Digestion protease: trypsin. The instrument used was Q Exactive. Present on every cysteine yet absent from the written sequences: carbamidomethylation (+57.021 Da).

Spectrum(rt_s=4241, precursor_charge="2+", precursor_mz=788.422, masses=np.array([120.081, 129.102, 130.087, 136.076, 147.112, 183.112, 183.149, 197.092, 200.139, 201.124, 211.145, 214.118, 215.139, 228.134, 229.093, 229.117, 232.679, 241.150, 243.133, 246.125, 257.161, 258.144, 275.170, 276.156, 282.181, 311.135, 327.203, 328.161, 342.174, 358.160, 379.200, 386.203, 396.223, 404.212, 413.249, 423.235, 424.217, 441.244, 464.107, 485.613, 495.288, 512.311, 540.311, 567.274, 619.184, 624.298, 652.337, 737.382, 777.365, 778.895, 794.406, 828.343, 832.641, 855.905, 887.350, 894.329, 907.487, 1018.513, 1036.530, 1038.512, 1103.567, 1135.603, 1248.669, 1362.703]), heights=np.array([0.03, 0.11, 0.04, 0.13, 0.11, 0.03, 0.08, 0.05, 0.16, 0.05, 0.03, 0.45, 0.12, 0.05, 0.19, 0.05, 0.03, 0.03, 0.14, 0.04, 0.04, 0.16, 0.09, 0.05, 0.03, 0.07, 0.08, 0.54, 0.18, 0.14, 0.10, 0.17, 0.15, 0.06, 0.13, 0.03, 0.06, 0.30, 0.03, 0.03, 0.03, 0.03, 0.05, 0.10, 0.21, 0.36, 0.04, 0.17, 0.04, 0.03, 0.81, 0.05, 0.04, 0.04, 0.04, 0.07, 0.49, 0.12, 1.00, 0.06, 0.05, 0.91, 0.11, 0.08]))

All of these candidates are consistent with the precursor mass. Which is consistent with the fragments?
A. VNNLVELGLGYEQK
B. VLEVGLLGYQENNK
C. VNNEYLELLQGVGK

The answer is VNNLVELGLGYEQK, option A. Matched b and y ions per candidate: 15 for A, 1 for B and 5 for C.

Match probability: 99%
Annotated peaks: 129.102 -> y1-H2O, 130.087 -> y1-NH3, 136.076 -> imm(Y), 147.112 -> y1, 197.092 -> b2-NH3, 200.139 -> internal NL-CO, 201.124 -> internal VE-CO, 214.118 -> b2, 215.139 -> internal EL-CO, 228.134 -> internal NL, 229.093 -> internal NN, 229.117 -> internal VE, 243.133 -> internal EL, 257.161 -> y2-H2O, 258.144 -> y2-NH3, 275.170 -> y2, 311.135 -> b3-NH3, 327.203 -> internal NLV, 328.161 -> b3, 342.174 -> internal NNL, 386.203 -> y3-H2O, 404.212 -> y3, 413.249 -> a4, 423.235 -> b4-H2O, 424.217 -> b4-NH3, 441.244 -> b4, 540.311 -> b5, 567.274 -> y4, 624.298 -> y5, 652.337 -> b6-NH3, 737.382 -> y6, 794.406 -> y7, 907.487 -> y8, 1018.513 -> y9-H2O, 1036.530 -> y9, 1135.603 -> y10, 1248.669 -> y11